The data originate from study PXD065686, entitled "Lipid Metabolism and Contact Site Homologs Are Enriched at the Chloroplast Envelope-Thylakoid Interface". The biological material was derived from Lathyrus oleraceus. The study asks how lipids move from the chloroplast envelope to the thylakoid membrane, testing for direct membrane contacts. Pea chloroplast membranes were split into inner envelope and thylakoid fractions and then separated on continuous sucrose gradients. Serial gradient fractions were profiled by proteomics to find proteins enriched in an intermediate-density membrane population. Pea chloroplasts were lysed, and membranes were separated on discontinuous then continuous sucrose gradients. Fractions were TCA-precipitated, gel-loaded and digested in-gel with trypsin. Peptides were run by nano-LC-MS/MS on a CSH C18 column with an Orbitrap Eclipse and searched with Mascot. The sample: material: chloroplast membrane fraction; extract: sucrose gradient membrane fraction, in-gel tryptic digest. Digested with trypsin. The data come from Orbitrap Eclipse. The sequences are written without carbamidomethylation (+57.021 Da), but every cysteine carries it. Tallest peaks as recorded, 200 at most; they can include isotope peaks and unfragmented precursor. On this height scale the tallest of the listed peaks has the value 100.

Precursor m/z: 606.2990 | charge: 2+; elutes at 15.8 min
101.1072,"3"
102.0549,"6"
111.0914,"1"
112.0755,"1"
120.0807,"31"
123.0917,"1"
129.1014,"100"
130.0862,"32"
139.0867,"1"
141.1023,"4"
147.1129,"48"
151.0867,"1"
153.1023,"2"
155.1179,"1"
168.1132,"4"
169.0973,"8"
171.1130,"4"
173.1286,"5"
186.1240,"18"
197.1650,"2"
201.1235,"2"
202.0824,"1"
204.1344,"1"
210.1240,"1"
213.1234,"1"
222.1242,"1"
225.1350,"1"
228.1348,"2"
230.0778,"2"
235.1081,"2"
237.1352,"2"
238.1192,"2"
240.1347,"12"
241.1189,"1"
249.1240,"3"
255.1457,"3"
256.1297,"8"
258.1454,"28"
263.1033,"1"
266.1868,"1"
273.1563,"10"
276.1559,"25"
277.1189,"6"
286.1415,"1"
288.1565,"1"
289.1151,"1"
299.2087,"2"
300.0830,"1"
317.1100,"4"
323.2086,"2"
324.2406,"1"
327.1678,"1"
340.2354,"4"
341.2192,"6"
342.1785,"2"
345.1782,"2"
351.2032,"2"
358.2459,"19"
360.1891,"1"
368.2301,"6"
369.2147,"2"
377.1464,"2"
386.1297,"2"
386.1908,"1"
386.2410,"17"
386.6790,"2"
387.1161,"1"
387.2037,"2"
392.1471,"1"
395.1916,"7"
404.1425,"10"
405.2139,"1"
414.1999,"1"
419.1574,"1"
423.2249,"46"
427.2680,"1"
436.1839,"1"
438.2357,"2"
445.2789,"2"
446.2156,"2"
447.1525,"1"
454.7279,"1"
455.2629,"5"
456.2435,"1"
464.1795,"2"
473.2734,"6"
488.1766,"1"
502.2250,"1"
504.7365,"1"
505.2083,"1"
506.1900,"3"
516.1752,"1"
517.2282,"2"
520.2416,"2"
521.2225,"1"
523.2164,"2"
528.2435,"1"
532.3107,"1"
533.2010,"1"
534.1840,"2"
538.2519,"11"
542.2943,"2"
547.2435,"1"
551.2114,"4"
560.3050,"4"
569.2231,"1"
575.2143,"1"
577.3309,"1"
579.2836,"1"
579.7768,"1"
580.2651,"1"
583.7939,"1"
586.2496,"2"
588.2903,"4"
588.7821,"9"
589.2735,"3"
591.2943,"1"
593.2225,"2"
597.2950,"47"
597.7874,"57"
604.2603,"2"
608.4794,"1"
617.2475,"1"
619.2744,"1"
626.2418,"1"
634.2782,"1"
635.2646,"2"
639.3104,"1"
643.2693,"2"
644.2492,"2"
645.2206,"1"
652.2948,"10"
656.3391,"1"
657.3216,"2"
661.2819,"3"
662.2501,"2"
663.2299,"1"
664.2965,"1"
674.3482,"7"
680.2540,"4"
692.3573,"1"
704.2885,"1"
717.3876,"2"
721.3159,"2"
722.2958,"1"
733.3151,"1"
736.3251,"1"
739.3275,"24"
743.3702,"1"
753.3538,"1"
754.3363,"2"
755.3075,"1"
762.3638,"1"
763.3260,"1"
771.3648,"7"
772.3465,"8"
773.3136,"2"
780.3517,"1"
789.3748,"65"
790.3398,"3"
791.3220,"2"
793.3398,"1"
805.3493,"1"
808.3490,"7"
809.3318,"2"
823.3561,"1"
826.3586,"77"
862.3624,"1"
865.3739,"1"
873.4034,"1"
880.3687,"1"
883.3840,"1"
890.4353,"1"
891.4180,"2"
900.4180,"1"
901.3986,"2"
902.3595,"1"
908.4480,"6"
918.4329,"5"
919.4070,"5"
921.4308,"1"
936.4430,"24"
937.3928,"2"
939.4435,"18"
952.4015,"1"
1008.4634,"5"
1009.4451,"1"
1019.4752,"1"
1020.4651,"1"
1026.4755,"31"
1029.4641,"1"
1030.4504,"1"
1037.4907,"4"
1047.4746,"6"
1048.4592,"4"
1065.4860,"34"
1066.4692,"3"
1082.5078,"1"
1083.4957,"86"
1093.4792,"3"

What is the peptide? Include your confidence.
KGSISSNDFEK - 99%

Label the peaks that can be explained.
  129.1014 y1-H2O
  1083.4957 y10
  826.3586 y7
  789.3748 b8
  597.7874 precursor-NH3^2
  147.1129 y1
  597.2950 precursor-H2O^2
  423.2249 y3
  1065.4860 b10
  130.0862 y1-NH3
  1026.4755 y9
  120.0807 imm F
  258.1454 y2-H2O
  276.1559 y2
  936.4430 b9
  739.3275 y6
  358.2459 a4
  186.1240 b2
  939.4435 y8
  386.2410 b4
  538.2519 y4
  404.1425 internal SSND
  273.1563 b3
  652.2948 y5
  772.3465 b8-NH3
  169.0973 b2-NH3
  256.1297 b3-NH3
  395.1916 b8^2
  808.3490 y7-H2O
  674.3482 b7
  771.3648 b8-H2O
  473.2734 b5
  1047.4746 b10-H2O
  908.4480 a9
  368.2301 b4-H2O
  277.1189 internal FE
  102.0549 imm E
  173.1286 internal SI-CO
  918.4329 b9-H2O
  1008.4634 y9-H2O
  455.2629 b5-H2O
  1037.4907 a10
  168.1132 b2-H2O
  317.1100 internal SND
  560.3050 b6
  1048.4592 b10-NH3
  249.1240 internal FE-CO
  255.1457 b3-H2O
  506.1900 internal NDFE
  101.1072 a1
  1066.4692 y10-NH3
  235.1081 internal DF-CO
  445.2789 a5
  657.3216 b7-NH3
  369.2147 b4-NH3
  345.1782 internal GSIS
  635.2646 y5-NH3
  542.2943 b6-H2O
  386.6790 b8-NH3^2
  809.3318 y7-NH3
  464.1795 internal SNDF
  230.0778 internal ND
  377.1464 internal NDF
  721.3159 y6-H2O
  520.2416 y4-H2O
  228.1348 b5-H2O^2
  201.1235 internal SI
  392.1471 internal DFE
  504.7365 y9-H2O^2
  656.3391 b7-H2O
  921.4308 y8-H2O
  263.1033 internal DF
  405.2139 y3-H2O
  1009.4451 y9-NH3
  202.0824 internal SN
  521.2225 y4-NH3
  456.2435 b5-NH3
  722.2958 y6-NH3
  634.2782 y5-H2O
  288.1565 internal SIS
  289.1151 internal SSN
  532.3107 a6

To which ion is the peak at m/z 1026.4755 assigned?
mz=1026.4755; ion=y9; description=the last 9 residues (SISSNDFEK), charge 1+

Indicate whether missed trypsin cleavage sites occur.
The sequence shows 1: after K1.

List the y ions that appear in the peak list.
y1, y2, y3, y4, y5, y6, y7, y8, y9 and y10.

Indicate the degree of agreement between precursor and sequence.
m/z (calc) = 606.2988; error = +0.4 ppm.